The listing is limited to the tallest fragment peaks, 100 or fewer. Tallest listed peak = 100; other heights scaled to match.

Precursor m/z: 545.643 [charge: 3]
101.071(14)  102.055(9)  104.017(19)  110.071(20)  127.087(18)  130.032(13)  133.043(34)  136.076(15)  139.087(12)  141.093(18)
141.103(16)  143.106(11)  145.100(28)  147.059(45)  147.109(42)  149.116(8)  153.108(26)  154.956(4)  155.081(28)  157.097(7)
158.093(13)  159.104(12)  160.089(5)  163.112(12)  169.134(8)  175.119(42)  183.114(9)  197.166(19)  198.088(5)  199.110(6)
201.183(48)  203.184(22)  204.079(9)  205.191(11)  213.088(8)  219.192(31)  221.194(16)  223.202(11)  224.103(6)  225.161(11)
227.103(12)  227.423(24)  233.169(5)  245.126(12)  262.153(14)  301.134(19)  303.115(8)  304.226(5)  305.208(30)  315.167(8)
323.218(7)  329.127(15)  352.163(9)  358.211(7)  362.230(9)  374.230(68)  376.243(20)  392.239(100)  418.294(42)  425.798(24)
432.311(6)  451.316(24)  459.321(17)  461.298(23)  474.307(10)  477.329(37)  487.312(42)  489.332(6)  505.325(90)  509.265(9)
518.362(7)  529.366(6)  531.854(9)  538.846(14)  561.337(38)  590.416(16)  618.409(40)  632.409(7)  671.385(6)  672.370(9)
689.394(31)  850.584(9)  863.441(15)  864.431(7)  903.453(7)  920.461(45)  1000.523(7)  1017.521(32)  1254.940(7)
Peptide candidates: {"[iTRAQ8plex]-SLLPGC[Propionamide]QSVISR": "probable, 90%"}
Elemental formula: C63[13C]7H123N20[15N]O21S
Cleavages seen: 10 of 11
Neutral mass: 1633.907 Da
Peaks accounted for: 101.071 -> Imm-Q; 158.093 -> y_1-NH3; 175.119 -> y_1; 245.126 -> y_2-NH3; 262.153 -> y_2; 315.167 -> internal QSV; 329.127 -> internal PGC[Propionamide]; 358.211 -> y_3-NH3; 392.239 -> b_1; 474.307 -> y_4; 477.329 -> a_2; 487.312 -> b_2-H2O; 505.325 -> b_2; 509.265 -> y_9²⁺; 561.337 -> y_5; 590.416 -> a_3; 618.409 -> b_3; 671.385 -> y_6-H2O; 672.370 -> y_6-NH3; 689.394 -> y_6; 863.441 -> y_7; 903.453 -> y_8-NH3; 920.461 -> y_8; 1017.521 -> y_9

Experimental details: Origin (species): Capra hircus. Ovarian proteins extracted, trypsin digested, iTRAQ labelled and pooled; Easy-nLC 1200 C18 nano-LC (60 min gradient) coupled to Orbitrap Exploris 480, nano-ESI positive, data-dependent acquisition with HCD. The sample: strain: Anhui white goat; material: ovary; itraq mix: prepubertal and pubertal ovaries. Protease for the digest: trypsin.